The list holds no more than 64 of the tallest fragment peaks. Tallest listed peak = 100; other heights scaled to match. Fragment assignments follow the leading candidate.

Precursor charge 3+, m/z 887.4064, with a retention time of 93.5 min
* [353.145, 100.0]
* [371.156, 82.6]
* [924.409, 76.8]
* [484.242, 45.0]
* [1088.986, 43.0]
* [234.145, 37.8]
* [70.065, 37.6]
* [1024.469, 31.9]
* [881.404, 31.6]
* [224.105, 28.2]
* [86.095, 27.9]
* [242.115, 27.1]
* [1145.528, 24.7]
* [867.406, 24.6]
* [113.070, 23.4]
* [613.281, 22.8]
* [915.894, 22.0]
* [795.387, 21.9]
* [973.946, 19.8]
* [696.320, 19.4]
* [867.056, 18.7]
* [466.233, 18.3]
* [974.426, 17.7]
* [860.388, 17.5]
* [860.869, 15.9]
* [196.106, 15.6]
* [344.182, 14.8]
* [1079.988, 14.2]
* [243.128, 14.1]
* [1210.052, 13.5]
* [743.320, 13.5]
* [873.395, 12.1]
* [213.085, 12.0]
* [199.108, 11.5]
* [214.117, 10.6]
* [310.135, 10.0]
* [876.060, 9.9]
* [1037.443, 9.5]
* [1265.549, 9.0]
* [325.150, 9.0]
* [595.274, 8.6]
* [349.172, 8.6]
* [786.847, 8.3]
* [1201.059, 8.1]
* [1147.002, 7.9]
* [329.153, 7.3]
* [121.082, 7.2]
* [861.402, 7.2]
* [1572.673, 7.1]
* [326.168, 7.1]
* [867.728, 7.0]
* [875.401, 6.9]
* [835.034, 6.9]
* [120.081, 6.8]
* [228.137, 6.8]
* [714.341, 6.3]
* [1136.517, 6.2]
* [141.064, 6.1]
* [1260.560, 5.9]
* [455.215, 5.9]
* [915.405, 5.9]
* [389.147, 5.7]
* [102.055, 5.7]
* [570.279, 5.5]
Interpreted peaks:
| m/z | ion |
|---|---|
| 234.15 | y2+ |
| 349.17 | y3+ |
| 1037.44 | y9+ |
| 1136.52 | y10+ |
| 743.32 | y13++ |
| 1572.67 | y14+ |
| 786.85 | y14++ |
| 860.39 | y15++ |
| 924.41 | y16++ |
| 973.95 | y17++ |
| 1088.99 | y19++ |
| 1145.53 | y20++ |
| 1210.05 | y21++ |
| 1260.56 | y22++ |
| 141.06 | b1+ |
| 242.12 | b2+ |
| 371.16 | b3+ |
| 484.24 | b4+ |
| 613.28 | b5+ |
| 714.34 | b6+ |
| 1024.47 | b18++ |
| 915.41 | y16-H2O++ |
| 915.89 | y16-NH3++ |
| 1079.99 | y19-H2O++ |
| 1201.06 | y21-H2O++ |
| 224.11 | b2-H2O+ |
| 353.15 | b3-H2O+ |
| 466.23 | b4-H2O+ |
| 595.27 | b5-H2O+ |
| 696.32 | b6-H2O+ |
| 795.39 | b7-H2O+ |
| 113.07 | a1+ |
| 214.12 | a2+ |
| 881.40 | precursor-H2O+++ |
| 344.18 | internal TEL |
| 70.07 | imm P |
| 86.10 | imm L/I |
| 102.06 | imm E |
| 120.08 | imm F |
Best candidate: [+43.0058]-PTELETVQFSFSDVTGHEYTDSK (confidence 75%)
Measured neutral mass: 2659.197 Da

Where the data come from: Species sampled: Haloferax mediterranei ATCC 33500. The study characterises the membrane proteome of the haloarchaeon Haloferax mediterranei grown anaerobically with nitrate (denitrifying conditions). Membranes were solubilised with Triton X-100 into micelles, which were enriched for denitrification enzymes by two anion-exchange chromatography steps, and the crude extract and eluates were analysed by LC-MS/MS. The protease used was trypsin. The peptide ions were fragmented by CID.